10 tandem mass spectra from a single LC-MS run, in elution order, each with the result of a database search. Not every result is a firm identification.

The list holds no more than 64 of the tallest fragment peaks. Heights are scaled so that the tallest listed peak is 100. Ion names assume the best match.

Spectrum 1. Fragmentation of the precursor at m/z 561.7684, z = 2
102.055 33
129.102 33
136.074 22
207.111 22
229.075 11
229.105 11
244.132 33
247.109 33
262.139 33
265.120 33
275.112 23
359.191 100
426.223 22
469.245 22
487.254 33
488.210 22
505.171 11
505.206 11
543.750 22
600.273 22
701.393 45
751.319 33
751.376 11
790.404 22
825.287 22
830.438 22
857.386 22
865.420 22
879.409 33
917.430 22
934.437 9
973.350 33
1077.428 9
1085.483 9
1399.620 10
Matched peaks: 262.139 -> y_2+; 359.191 -> y_3+; 487.254 -> y_4+; 244.132 -> y_4++; 701.393 -> y_6+; 830.438 -> y_7+; 129.102 -> y_1-H2O+; 469.245 -> y_4-H2O+; 505.206 -> b_4-H2O+; 102.055 -> a_1+; 265.120 -> a_2+; 136.074 -> imm(Y)
Putative IDs:
1. EYETLQPDK	good
Mods: none
Precursor error: -1.6 ppm
Cleavages seen: 5 of 8
Protein: Pyridoxamine 5'-phosphate oxidase family protein (LOC101495584, V9PIY4)
Position in protein: 291-299
Protein's organism: Cicer arietinum
Observed mass: 1121.522 Da

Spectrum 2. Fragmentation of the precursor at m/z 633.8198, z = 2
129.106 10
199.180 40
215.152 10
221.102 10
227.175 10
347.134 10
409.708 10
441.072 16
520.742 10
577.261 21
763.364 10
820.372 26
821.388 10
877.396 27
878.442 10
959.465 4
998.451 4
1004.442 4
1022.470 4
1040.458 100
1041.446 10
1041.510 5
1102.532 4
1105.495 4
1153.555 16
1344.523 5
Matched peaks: 877.396 -> y_8+; 1040.458 -> y_9+; 1153.555 -> y_10+; 577.261 -> y_10++; 227.175 -> b_2+; 199.180 -> a_2+
Putative IDs:
1. ILYDGIC(cam)GPMK	speculative
Observed mass: 1265.625 Da

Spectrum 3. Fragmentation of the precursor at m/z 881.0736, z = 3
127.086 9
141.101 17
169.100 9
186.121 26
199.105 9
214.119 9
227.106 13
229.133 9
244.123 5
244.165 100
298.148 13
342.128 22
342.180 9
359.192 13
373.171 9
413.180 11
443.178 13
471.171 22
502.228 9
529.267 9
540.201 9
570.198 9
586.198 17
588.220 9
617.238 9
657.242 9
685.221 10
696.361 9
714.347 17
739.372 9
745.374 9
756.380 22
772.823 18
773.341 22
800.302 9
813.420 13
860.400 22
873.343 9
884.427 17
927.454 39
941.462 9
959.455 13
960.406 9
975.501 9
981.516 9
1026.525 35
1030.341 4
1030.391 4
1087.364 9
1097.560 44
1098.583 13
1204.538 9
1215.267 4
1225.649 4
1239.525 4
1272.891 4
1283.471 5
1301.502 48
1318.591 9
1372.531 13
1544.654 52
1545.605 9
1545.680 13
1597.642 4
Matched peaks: -
Putative IDs: unknown
Observed mass: 2640.199 Da

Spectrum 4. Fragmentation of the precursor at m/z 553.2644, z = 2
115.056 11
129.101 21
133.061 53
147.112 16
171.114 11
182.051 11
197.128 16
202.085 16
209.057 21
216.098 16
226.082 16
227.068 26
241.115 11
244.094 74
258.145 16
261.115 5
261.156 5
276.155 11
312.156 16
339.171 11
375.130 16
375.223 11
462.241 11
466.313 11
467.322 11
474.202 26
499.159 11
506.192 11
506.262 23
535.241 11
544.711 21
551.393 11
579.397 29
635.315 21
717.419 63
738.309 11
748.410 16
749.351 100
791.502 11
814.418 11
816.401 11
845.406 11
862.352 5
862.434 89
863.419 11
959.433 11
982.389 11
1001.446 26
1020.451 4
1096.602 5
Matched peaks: 147.112 -> y_1+; 276.155 -> y_2+; 375.223 -> y_3+; 506.262 -> y_4+; 635.315 -> y_5+; 749.351 -> y_6+; 862.434 -> y_7+; 244.094 -> b_2+; 129.101 -> y_1-H2O+; 258.145 -> y_2-H2O+; 845.406 -> y_7-NH3+; 226.082 -> b_2-H2O+; 227.068 -> b_2-NH3+; 339.171 -> b_3-H2O+; 216.098 -> a_2+; 375.130 -> NEM internal; 474.202 -> NEMV internal
Putative IDs:
1. DQINEMVEK	firm
Mods: none
Precursor error: +1.9 ppm
Cleavages seen: 7 of 8
Protein: Protein ECERIFERUM 26-like (LOC101493204, A0A1S2Z976)
Position in protein: 107-115
Protein's organism: Cicer arietinum
Observed mass: 1104.514 Da

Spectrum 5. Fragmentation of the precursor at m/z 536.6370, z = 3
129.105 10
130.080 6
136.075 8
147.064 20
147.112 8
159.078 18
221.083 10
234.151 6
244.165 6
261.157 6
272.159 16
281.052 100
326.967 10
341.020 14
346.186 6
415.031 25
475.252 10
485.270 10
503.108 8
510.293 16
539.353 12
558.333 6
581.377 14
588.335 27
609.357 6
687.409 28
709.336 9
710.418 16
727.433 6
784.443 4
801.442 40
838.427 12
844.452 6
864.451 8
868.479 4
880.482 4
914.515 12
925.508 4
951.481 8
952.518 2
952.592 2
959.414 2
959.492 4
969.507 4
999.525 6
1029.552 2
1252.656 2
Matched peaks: 147.112 -> y_1+; 510.293 -> y_4+; 609.357 -> y_5+; 710.418 -> y_6+; 539.353 -> b_5+; 727.433 -> b_7+; 784.443 -> b_8+; 864.451 -> y_8-NH3+; 951.481 -> y_9-NH3+; 1252.656 -> y_12-NH3+; 880.482 -> b_9-H2O+; 136.075 -> imm(Y)
Putative IDs:
1. KPLSITSGNTVLYSK	good
Mods: none
Precursor error: -2.4 ppm
Cleavages seen: 7 of 14
Protein: 20 kDa chaperonin, chloroplastic (LOC101490851, A0A1S2YPR7)
Position in protein: 212-226
Protein's organism: Cicer arietinum
Observed mass: 1606.889 Da

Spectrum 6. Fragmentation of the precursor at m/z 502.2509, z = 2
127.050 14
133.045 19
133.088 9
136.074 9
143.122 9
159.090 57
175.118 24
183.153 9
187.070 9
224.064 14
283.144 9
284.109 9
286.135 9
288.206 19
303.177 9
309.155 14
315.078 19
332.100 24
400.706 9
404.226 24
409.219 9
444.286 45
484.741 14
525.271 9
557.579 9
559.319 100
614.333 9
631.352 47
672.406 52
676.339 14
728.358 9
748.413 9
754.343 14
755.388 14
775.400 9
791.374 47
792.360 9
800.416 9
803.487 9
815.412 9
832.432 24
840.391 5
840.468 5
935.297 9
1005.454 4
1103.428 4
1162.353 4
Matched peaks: 175.118 -> y_1+; 288.206 -> y_2+; 444.286 -> y_4+; 559.319 -> y_5+; 672.406 -> y_6+; 832.432 -> y_7+; 332.100 -> b_3+; 815.412 -> y_7-NH3+; 315.078 -> b_3-NH3+
Putative IDs:
1. GNC(cam)LDGVLR	good
Mods: carbamidomethylation on C3
Precursor error: -4.4 ppm
Cleavages seen: 6 of 8
Protein: Conserved oligomeric Golgi complex subunit 4 (LOC105851121, A0A1S3E1H3)
Position in protein: 138-146
Protein's organism: Cicer arietinum
Observed mass: 1002.487 Da

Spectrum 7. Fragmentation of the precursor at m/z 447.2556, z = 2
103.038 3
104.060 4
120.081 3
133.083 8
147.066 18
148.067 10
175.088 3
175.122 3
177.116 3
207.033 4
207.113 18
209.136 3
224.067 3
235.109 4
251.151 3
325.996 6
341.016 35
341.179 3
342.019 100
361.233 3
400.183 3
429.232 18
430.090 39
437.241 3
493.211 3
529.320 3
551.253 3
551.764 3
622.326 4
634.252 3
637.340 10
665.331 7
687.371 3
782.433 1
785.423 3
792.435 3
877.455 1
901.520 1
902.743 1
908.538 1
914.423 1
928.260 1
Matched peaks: -
Putative IDs: unknown
Observed mass: 892.497 Da

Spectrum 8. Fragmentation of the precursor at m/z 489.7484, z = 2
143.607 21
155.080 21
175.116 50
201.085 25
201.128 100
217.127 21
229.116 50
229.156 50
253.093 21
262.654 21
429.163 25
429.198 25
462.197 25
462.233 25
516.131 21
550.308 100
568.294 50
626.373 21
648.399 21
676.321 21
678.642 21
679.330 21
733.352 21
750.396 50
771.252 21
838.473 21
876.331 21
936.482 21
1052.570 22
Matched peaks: 175.116 -> y_1+; 550.308 -> y_4+; 679.330 -> y_5+; 229.116 -> b_2+; 429.198 -> b_4+; 733.352 -> y_6-NH3+
Putative IDs:
1. DLAEFLDR	tentative
Observed mass: 977.482 Da

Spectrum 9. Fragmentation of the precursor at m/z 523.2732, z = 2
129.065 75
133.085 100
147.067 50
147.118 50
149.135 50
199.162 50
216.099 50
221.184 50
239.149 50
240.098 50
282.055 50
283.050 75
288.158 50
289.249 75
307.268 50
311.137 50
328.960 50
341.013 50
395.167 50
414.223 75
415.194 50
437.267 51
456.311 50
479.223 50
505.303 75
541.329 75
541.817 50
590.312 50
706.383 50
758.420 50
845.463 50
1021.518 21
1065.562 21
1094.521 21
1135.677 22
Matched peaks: -
Putative IDs: unidentified
Observed mass: 1044.532 Da

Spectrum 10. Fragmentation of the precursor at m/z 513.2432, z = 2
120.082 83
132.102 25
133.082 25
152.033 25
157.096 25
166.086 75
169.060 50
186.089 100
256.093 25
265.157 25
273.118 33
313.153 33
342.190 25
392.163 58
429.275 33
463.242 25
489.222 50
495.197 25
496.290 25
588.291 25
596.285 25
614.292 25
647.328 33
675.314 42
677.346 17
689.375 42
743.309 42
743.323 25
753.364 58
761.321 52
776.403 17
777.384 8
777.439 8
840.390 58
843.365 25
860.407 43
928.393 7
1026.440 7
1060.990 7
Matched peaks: -
Putative IDs: unidentified
Observed mass: 1024.472 Da

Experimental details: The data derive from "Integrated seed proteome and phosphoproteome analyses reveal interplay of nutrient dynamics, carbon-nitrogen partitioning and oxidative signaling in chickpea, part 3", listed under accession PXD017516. Origin (species): Cicer arietinum. Phenol extraction with methanolic ammonium acetate precipitation, TFE-based in-solution trypsin digestion, TiO2 phosphopeptide enrichment; LC-MS/MS on TripleTOF 6600. Proteolysis was carried out with trypsin. The data come from TripleTOF 6600.